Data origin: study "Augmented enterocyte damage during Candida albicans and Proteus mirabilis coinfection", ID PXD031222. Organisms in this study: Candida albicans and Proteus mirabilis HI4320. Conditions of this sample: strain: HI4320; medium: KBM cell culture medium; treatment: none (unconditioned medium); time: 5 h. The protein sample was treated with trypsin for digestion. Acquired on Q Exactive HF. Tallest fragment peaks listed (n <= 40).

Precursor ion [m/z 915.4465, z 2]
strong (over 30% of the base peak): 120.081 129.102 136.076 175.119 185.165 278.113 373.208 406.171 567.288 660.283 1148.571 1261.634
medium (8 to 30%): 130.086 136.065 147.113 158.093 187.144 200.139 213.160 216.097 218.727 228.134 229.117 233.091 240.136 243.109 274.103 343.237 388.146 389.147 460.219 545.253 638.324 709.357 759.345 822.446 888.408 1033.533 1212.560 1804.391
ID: YNQVIDQM[+15.9949]LAAGTAYR
Confidence in the match: 99%
Mods: oxidation on M8; Formula: C79H124N22O26S; Theoretical neutral mass: 1828.8778 Da; Explained intensity: 40%; From protein: Glutamate--tRNA ligase (gltX, B4EZQ7); Observed mass: 1828.878 Da; Order not fixed by the main ion series: Y1-N2, V4-I5, D6-M8, G12-Y15
Peak labels: 136.076 -> immonium Y, 158.093 -> y1-NH3, 175.119 -> y1, 278.113 -> b2, 389.147 -> b3-NH3, 406.171 -> b3, 460.219 -> int QM[+15.9949]LA, 567.288 -> y5, 638.324 -> y6, 709.357 -> y7, 822.446 -> y8, 1148.571 -> y11-CH4SO, 1212.560 -> y11